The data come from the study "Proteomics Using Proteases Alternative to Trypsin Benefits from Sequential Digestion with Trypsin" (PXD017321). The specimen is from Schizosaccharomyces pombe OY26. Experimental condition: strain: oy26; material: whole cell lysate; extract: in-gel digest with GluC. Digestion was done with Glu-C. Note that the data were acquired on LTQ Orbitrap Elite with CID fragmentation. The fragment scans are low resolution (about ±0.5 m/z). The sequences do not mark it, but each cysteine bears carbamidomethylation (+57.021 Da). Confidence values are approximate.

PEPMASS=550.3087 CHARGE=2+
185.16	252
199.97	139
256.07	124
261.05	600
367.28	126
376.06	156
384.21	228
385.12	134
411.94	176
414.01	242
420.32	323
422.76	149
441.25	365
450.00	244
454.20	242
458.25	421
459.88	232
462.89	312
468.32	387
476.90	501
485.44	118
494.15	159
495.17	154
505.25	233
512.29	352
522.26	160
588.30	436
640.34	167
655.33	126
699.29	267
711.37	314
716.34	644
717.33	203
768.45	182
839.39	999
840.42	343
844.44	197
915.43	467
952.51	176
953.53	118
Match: LAAQQKAQLE
P(correct): 99%
Modified residues: none; Elemental formula: C47H82N14O16; Calculated mass: 1098.6033 Da; Precursor error: -0.4 ppm; Cleavages seen: 8 of 9; Protein match: Exportin-1 (xpo1, P14068); Observed mass: 1098.603 Da; Order not fixed by the main ion series: L1-A2
Interpreted peaks: b8 (839.39), y6 (716.34), y2 (261.05), b9(2+) (476.90), y8 (915.43), y5 (588.30), y8(2+) (458.25), b5 (512.29), b8 13C (840.42), b8(2+) (420.32), b7 (711.37), y6-NH3 (699.29), b2 (185.16), b4 (384.21), y6 13C (717.33), y7 (844.44), b9 (952.51), b6 (640.34), b5-H2O or y9(2+) (494.15), y7(2+) (422.76), b4-NH3 (367.28), b3 (256.07), b9 13C (953.53)